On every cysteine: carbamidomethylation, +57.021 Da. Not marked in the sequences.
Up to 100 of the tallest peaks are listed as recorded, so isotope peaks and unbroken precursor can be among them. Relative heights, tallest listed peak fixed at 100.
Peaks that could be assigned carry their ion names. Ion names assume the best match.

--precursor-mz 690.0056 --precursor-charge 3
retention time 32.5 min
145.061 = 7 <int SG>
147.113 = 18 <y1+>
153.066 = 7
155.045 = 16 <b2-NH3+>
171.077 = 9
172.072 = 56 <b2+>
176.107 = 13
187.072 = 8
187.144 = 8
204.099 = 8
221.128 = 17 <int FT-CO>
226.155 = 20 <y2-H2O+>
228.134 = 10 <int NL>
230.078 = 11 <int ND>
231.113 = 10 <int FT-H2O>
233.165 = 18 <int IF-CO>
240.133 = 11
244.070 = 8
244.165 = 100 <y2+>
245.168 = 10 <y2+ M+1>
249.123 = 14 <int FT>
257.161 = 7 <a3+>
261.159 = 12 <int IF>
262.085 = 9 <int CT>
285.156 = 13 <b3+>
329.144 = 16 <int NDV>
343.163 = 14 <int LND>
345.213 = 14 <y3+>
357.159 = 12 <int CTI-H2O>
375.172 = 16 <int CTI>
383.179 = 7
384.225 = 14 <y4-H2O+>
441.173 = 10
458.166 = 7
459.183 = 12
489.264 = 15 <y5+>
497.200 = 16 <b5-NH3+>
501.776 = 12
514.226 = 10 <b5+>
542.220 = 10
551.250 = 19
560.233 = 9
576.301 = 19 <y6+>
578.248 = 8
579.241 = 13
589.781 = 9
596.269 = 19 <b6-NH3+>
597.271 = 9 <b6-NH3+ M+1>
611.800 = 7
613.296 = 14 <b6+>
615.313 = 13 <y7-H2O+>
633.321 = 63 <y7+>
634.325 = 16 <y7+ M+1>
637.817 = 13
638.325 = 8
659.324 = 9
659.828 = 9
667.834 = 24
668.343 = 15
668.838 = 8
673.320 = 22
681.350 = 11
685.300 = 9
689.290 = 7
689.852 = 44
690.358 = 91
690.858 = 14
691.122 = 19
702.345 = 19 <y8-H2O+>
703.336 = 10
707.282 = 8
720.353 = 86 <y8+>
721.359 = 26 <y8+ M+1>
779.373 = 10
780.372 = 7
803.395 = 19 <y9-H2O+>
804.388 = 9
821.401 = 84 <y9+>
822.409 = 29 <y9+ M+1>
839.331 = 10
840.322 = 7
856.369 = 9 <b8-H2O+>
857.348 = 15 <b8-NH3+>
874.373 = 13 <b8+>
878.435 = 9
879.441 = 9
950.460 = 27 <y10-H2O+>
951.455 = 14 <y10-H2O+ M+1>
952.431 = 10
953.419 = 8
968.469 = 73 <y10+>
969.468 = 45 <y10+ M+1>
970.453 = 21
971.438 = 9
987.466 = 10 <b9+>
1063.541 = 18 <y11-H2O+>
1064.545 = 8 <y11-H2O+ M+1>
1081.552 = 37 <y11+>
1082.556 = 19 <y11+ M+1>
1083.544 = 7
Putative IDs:
1. GNLNDVCTIIFTSGSSGTPK: 99%
PTMs: only the fixed ones
Calculated monoisotopic mass: 2066.9943 Da
Bonds covered: 15 of 19
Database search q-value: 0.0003
Protein match: Acyl-CoA synthetase (PF3D7_1238800, Q8I535)
Location: 356-375

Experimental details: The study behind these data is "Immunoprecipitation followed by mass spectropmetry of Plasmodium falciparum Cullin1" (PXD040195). The sample was prepared from Plasmodium falciparum 3D7. The sample: material: parasite lysate (asexual erythrocytic stages); genotype: GFP-expressing control; treatment: GFP-Trap immunoprecipitation; time: asynchronous culture; medium: RPMI 1640-albumax with human erythrocytes; extract: GFP-Trap eluate, in-gel tryptic digest. Peptides were produced with trypsin as the protease. Which instrument and fragmentation? Q Exactive HF and HCD.